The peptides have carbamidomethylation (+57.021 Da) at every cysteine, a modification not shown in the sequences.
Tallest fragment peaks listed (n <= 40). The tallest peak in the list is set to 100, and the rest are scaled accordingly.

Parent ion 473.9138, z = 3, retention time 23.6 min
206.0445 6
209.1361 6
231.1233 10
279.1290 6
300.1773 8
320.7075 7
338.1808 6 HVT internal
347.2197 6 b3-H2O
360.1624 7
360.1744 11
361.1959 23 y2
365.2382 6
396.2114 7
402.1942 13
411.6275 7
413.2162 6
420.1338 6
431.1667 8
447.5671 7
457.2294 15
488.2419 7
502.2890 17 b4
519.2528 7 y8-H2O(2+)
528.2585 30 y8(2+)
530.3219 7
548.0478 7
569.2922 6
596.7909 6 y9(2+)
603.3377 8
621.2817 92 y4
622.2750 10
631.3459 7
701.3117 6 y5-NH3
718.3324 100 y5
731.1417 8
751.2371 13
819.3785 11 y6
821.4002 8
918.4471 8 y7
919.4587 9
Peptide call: VKHHVTPMEWR - firm
Modifications: none; Mass error: -3.2 ppm; Matched intensity: 58%; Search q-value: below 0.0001; Precursor neutral mass: 1418.720 Da; Order taken from the database: V1-K2, M8-E9, W10-R11

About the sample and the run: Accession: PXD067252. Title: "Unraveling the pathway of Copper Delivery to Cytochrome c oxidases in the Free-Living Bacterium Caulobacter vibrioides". Species: Caulobacter vibrioides NA1000. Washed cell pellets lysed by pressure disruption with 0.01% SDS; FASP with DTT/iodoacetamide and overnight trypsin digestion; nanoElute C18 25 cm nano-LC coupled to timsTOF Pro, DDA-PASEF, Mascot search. Conditions of this sample: strain: NA1000; material: whole cells. enzyme=trypsin. For these measurements the instrument was timsTOF Pro.